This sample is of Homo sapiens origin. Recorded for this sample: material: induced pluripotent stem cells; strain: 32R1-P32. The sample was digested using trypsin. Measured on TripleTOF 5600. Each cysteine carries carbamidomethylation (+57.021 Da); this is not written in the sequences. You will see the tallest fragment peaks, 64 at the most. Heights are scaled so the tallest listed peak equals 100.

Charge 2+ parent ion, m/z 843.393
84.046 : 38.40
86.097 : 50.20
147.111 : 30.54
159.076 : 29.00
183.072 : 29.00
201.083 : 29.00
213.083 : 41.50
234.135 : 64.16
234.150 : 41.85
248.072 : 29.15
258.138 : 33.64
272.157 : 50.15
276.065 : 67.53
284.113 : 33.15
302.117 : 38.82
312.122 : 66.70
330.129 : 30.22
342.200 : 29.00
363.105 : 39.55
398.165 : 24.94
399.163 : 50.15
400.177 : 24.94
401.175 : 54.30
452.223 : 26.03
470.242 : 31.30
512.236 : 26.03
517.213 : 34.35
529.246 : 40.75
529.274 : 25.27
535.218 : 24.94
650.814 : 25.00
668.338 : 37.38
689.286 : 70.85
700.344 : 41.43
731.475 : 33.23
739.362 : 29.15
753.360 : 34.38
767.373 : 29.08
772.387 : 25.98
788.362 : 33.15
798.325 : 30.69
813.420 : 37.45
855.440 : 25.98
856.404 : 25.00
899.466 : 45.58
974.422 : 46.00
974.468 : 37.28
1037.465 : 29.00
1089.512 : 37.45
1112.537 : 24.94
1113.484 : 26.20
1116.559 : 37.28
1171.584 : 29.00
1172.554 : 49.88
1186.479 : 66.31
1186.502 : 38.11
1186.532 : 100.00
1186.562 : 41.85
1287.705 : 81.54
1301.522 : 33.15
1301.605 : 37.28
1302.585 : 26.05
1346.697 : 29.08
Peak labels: 529.25: y(4) | 689.29: y(5) | 788.36: y(6) | 974.42: y(7) | 1186.50: y(9) | 1301.52: y(10) | 159.08: b(2) | 272.16: b(3) | 512.24: y(4)-NH3 | 86.10: imm L/I
Suggested sequence: SALLDPDWVCPPCR
Est. probability: 99%
Next best: nothing close
Theoretical neutral mass: 1684.7701 Da; Matched intensity: 17%; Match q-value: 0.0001; Species: Homo sapiens; Observed mass: 1684.771 Da; Order not fixed by the main ion series: S1-A2, P6-D7, P11-R14